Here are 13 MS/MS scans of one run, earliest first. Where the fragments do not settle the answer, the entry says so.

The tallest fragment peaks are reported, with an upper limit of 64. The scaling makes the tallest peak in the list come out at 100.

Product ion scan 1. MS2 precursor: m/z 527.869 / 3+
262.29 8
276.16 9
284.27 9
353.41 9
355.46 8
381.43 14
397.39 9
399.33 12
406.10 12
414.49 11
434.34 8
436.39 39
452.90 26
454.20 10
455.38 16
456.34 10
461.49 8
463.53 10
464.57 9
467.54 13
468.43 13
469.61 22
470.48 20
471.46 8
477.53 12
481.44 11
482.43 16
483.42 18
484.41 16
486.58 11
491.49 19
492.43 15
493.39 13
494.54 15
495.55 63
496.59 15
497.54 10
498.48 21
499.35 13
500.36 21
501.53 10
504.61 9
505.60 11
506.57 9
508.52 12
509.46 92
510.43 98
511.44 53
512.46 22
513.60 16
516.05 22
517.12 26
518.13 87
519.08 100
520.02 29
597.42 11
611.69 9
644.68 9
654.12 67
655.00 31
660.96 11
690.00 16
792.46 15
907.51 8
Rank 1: not identified
Measured neutral mass: 1580.585 Da

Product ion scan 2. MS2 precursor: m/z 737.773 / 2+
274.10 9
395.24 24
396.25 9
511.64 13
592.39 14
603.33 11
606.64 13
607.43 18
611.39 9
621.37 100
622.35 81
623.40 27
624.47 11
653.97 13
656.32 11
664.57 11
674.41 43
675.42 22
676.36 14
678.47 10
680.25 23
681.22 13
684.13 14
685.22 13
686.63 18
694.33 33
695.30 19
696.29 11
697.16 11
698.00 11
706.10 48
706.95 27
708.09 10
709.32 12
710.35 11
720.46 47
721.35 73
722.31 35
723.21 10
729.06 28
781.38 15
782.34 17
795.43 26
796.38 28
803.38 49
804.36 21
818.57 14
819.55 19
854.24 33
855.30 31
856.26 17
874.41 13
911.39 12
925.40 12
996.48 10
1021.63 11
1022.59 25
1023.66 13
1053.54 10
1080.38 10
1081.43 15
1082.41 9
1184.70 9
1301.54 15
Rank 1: M(+15.99)DC(+57.02)QE(+14.02)C(+57.02)PEGYR (0.70) or M(+15.99)D(+14.02)C(+57.02)QEC(+57.02)PEGYR (0.15)
The doubt is over which residue is modified.
Measured neutral mass: 1473.531 Da
Interpreted peaks, assuming the first:
621.37	y5
781.38	y6 +C(+57.02)
664.57	y10²⁺
694.33	b5
854.24	b6 +C(+57.02)
1080.38	b8 +PE
603.33	y5-H2O
395.24	y3 or a3
729.06	p-H2O²⁺
695.30	b5 isotope

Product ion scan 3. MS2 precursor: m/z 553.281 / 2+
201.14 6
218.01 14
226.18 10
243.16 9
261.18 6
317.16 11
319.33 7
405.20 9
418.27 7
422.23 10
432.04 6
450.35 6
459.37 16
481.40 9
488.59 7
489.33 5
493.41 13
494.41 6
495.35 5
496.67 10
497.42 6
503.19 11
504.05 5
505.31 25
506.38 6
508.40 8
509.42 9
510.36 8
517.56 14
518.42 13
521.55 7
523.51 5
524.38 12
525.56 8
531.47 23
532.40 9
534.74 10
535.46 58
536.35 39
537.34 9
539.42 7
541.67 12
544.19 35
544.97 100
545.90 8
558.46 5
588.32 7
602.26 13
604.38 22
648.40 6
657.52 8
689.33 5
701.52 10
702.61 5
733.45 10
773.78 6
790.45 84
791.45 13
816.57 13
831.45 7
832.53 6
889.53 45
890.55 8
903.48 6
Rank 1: C(+71.04)DDLEALKK (0.55)
Measured neutral mass: 1104.547 Da
Interpreted peaks:
459.37	y4
588.32	y5 +E
701.52	y6 +L
816.57	y7 +D
405.20	b3 +C(+71.04)DD
831.45	b7
544.19	p-H2O²⁺
702.61	y6 isotope

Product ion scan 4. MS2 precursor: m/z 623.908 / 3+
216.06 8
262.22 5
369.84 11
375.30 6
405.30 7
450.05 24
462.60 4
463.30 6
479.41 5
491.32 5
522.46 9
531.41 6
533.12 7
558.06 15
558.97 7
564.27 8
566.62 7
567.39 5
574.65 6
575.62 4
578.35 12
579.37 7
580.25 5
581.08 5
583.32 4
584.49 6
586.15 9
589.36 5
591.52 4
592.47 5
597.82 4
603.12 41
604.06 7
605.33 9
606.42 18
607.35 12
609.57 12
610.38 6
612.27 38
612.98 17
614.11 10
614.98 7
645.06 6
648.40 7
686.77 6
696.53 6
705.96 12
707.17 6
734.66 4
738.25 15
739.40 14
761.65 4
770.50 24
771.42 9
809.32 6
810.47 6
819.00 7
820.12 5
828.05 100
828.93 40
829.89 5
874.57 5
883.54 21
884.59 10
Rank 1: NTDEDKWGDAC(+57.02)D(+14.02)NC(+57.02)R (0.45) or NTDEDKWGDAC(+57.02)DNC(+57.02)R(+14.02) (0.40)
The doubt is over which residue is modified.
Measured neutral mass: 1868.702 Da
Interpreted peaks, assuming the first:
578.35	y4
738.25	y5 +C(+57.02)
369.84	y5²⁺
809.32	y6 +A
491.32	y8²⁺ +GD
648.40	y10²⁺ +KW
705.96	y11²⁺ +D
770.50	y12²⁺ +E
828.05	y13²⁺ +D
586.15	y14³⁺ +T
216.06	b2 +NT
522.46	b9-H2O²⁺

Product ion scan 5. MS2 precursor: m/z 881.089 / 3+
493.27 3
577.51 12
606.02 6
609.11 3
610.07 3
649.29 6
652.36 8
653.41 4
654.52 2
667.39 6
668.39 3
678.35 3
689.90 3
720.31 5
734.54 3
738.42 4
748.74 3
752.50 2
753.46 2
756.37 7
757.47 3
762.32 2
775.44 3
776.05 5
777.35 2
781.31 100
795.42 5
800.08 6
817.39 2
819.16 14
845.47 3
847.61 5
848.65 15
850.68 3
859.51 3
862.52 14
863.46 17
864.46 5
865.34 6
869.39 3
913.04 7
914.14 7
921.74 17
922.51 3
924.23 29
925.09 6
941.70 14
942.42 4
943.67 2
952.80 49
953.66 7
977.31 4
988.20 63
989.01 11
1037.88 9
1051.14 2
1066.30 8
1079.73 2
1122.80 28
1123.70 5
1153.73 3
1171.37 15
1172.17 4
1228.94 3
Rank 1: GEGGPP(+15.99)GVAGPP(+15.99)GGSGPAGPP(+15.99)GP(+15.99)QGVKGER (0.25) or GEGGPP(+15.99)GVAGPP(+15.99)GGSGPAGP(+15.99)P(+15.99)GPQGVKGER (0.05)
The doubt is over which residue is modified.
Measured neutral mass: 2640.245 Da
Interpreted peaks, assuming the first:
1153.73	y11
577.51	y11²⁺
924.23	y20²⁺
952.80	y21²⁺ +G
988.20	y22²⁺ +A
1037.88	y23²⁺ +V
1122.80	y25²⁺ +P(+15.99)G
1171.37	y26²⁺ +P
781.31	y26³⁺
862.52	y29³⁺ +EGG
667.39	b8
738.42	b9 +A
795.42	b10 +G
649.29	b8-H2O
720.31	b9-H2O
777.35	b10-H2O
819.16	y18²⁺ or y28³⁺
668.39	b8 isotope

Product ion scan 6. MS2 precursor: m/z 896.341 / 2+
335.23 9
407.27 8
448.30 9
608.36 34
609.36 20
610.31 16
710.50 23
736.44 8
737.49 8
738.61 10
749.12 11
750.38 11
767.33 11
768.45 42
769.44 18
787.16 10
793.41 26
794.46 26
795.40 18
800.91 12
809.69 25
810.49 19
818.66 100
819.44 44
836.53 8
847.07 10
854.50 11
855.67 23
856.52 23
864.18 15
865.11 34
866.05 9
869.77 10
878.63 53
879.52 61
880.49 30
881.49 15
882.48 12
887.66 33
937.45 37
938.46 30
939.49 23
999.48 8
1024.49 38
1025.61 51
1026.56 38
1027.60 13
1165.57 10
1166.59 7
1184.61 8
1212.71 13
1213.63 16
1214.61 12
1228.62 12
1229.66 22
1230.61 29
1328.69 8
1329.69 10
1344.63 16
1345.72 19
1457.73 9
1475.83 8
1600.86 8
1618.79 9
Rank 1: GVC(+57.02)M(+15.99)DGMSGSGQC(+57.02)LC(+57.02)R at M+1 (0.60) or GVC(+57.02)MDGM(+15.99)SGSGQC(+57.02)LC(+57.02)R at M+1 (0.35)
The doubt is over which residue is modified.
Measured neutral mass: 1790.667 Da (M+1 peak)
Interpreted peaks, assuming the first:
335.23	y2 +C(+57.02)R
448.30	y3 +L
608.36	y4 +C(+57.02)
736.44	y5 +Q
793.41	y6 +G
937.45	y8 +GS
1024.49	y9 +S
767.33	b7

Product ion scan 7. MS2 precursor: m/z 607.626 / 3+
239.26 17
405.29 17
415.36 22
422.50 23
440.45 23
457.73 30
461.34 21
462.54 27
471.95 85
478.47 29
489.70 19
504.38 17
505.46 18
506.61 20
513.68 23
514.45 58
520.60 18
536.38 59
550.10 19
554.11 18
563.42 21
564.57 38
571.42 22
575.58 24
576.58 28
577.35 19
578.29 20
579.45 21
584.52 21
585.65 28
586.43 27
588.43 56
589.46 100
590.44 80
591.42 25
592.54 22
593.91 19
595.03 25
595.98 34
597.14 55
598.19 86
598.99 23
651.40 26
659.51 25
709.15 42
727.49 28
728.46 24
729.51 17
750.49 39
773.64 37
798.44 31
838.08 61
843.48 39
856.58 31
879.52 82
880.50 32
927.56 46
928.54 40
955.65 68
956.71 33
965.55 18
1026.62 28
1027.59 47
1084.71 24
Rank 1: RGSIGEN(+0.98)QVEVM(+15.99)VEEK (0.65) or RGSIGENQ(+0.98)VEVM(+15.99)VEEK (0.25)
The doubt is over which residue is modified.
Measured neutral mass: 1819.856 Da
Interpreted peaks, assuming the first:
405.29	y3 +EEK
504.38	y4 +V
651.40	y5 +M(+15.99)
750.49	y6 +V
879.52	y7 +E
440.45	y7²⁺
489.70	y8²⁺ +V
554.11	y9²⁺ +Q
843.48	b8
422.50	b8²⁺
471.95	b9²⁺ +V
536.38	b10²⁺ +E
659.51	b12²⁺ +VM(+15.99)
709.15	b13²⁺ +V
773.64	b14²⁺ +E
838.08	b15²⁺ +E
880.50	y7 isotope

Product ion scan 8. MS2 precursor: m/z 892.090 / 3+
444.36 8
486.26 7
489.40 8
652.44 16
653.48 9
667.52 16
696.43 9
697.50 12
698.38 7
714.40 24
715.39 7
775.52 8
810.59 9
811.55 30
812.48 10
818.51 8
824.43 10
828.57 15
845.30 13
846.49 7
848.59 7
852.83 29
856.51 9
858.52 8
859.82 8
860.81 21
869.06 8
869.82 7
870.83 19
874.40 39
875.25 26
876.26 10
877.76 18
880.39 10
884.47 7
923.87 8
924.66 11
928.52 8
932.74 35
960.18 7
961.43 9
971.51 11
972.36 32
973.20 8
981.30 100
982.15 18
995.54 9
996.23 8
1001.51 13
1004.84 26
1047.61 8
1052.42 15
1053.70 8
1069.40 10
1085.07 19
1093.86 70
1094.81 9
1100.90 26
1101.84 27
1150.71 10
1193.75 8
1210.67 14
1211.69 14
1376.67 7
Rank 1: GFP(+15.99)GNPGAP(+15.99)GSP(+15.99)GPAGQQGAIGSP(+15.99)GPAGPR (0.20) or GFP(+15.99)GNPGAP(+15.99)GSPGP(+15.99)AGQQGAIGSP(+15.99)GPAGPR (0.05) or GFPGNP(+15.99)GAP(+15.99)GSP(+15.99)GPAGQQGAIGSP(+15.99)GPAGPR (0.05)
The doubt is over which residue is modified.
Measured neutral mass: 2673.248 Da
Interpreted peaks, assuming the first:
667.52	y7
811.55	y9 +GS
995.54	y11 +AI
852.83	y19²⁺
981.30	y22²⁺ +P(+15.99)GS
1093.86	y25²⁺ +PGA
1150.71	y26²⁺ +N
489.40	b5
714.40	b8 +PGA
884.47	b10 +P(+15.99)G
971.51	b11 +S
932.74	b21²⁺
961.43	b22²⁺ +G
1004.84	b23²⁺ +S
972.36	y22-H2O²⁺
696.43	b8-H2O
856.51	a10
1210.67	a14
924.66	y10 or y21²⁺
715.39	b8 isotope
812.48	y9 isotope

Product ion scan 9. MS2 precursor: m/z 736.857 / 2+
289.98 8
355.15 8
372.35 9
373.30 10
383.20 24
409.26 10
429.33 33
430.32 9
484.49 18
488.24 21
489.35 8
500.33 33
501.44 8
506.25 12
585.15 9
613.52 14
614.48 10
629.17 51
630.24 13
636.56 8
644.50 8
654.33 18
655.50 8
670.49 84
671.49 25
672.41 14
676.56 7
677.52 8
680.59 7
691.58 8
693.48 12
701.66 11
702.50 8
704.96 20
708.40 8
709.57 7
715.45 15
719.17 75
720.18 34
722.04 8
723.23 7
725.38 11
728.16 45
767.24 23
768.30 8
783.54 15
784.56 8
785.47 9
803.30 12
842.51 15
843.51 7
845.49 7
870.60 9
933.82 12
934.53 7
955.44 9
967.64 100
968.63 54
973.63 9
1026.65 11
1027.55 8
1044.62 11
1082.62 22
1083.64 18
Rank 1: ESC(+71.04)DPSLGLAGPGAK (0.75)
Measured neutral mass: 1471.699 Da
Interpreted peaks:
372.35	y4
429.33	y5 +G
500.33	y6 +A
613.52	y7 +L
670.49	y8 +G
783.54	y9 +L
870.60	y10 +S
967.64	y11 +P
484.49	y11²⁺
1082.62	y12 +D
629.17	y13²⁺ +C(+71.04)
506.25	b4
803.30	b7 +PSL
973.63	b9 +GL
1044.62	b10 +A
488.24	b4-H2O
785.47	b7-H2O
955.44	b9-H2O
728.16	p-H2O²⁺
430.32	y5 isotope
489.35	b4-H2O isotope
501.44	y6 isotope
671.49	y8 isotope
784.56	y9 isotope
968.63	y11 isotope
1083.64	y12 isotope

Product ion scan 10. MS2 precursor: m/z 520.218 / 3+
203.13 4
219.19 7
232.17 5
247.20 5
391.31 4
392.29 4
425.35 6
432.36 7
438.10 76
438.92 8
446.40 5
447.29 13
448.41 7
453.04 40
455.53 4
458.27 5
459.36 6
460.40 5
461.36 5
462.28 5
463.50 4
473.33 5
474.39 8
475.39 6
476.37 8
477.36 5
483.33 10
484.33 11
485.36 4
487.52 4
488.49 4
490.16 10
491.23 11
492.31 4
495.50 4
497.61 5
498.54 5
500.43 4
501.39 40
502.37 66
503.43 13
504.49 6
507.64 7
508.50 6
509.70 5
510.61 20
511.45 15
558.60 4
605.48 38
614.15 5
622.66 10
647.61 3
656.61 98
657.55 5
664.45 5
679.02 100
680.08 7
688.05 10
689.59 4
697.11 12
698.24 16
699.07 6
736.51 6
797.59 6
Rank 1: no peptide assigned
Measured neutral mass: 1557.632 Da

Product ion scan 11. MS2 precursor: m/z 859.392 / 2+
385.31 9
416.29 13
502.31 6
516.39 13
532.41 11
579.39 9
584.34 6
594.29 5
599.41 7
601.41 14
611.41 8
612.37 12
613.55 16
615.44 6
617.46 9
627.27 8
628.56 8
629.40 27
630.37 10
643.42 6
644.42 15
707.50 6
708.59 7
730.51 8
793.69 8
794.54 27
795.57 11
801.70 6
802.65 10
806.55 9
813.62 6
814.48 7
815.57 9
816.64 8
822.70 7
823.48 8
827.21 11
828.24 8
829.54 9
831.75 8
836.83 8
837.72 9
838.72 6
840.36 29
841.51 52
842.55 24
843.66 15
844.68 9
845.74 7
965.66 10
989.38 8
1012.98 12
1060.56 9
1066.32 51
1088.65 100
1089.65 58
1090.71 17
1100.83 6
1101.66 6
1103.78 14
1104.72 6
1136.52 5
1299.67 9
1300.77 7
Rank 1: NPC(+57.02)QDPYILTPEN(+0.98)R (0.45)
Measured neutral mass: 1716.769 Da
Interpreted peaks:
516.39	y4
617.46	y5 +T
730.51	y6 +L
1103.78	y9 +PYI
802.65	y13²⁺
615.44	b5
1299.67	b11
599.41	y5-H2O
1104.72	y9 isotope
1300.77	b11 isotope

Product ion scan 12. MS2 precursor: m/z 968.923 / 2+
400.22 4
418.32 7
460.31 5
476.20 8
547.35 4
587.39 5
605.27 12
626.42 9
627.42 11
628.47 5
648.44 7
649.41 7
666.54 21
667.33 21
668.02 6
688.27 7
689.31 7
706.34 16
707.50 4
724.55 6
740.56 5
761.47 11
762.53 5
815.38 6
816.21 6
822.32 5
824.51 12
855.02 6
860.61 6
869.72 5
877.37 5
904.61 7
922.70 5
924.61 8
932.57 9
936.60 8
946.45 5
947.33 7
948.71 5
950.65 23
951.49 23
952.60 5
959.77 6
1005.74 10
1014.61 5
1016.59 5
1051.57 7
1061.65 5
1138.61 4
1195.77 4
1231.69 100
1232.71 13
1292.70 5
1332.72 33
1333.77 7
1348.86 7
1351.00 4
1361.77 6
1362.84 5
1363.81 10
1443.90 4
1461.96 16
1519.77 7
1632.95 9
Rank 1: C(+57.02)EWETPEGC(+57.02)E(+14.02)QVLTGK (0.80) or C(+57.02)EWETPE(+14.02)GC(+57.02)EQVLTGK (0.10)
The doubt is over which residue is modified.
Measured neutral mass: 1935.831 Da
Interpreted peaks, assuming the first:
418.32	y4
948.71	y8
1005.74	y9 +G
1231.69	y11 +PE
1332.72	y12 +T
1461.96	y13 +E
824.51	y14²⁺ +W
476.20	b3 +C(+57.02)EW
605.27	b4 +E
706.34	b5 +T
932.57	b7 +PE
1292.70	b10 +GC(+57.02)E(+14.02)
1519.77	b12 +QV
1632.95	b13 +L
627.42	y6-H2O
1443.90	y13-H2O
587.39	b4-H2O
688.27	b5-H2O
904.61	a7
707.50	b5 isotope
1232.71	y11 isotope
1333.77	y12 isotope

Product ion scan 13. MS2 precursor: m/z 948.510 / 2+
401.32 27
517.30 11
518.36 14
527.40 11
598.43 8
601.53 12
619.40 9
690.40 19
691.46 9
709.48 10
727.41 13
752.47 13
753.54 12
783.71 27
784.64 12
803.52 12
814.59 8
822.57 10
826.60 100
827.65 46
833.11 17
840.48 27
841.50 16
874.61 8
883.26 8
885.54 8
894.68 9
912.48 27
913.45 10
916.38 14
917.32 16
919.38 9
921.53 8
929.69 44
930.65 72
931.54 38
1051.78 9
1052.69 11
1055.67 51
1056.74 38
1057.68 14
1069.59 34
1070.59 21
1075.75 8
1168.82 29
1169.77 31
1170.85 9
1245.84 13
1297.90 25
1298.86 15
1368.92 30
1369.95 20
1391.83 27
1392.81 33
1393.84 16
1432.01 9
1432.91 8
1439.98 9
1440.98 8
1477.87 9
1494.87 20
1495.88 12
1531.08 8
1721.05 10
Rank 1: GPITSAAELNDPQSILLR at M+1 (0.85)
Backbone bonds with an ion: 10 of 17; Measured neutral mass: 1895.005 Da (M+1 peak); Order not shown by the fragments: G1-I3, T4-S5, N10-D11, P12-Q13, S14-I15
Interpreted peaks:
401.32	y3 +LLR
601.53	y5 +SI
826.60	y7 +PQ
1055.67	y9 +ND
1168.82	y10 +L
1297.90	y11 +E
1368.92	y12 +A
1439.98	y13 +A
814.59	y15²⁺ +TS
527.40	b6
598.43	b7 +A
727.41	b8 +E
840.48	b9 +L
1069.59	b11 +ND
1494.87	b15
1721.05	b17 +LL
709.48	b8-H2O
822.57	b9-H2O
1477.87	b15-NH3
827.65	y7 isotope
841.50	b9 isotope
1056.74	y9 isotope
1070.59	b11 isotope
1298.86	y11 isotope
1369.95	y12 isotope
1440.98	y13 isotope
1495.88	b15 isotope

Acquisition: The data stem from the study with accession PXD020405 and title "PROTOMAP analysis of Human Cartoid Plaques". The sample was prepared from Homo sapiens. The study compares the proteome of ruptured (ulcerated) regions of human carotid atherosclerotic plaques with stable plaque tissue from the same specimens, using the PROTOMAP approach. The proteins underwent trypsin digestion. For these spectra the fragmentation method was CID. The fragment scans are low resolution (about ±0.5 m/z).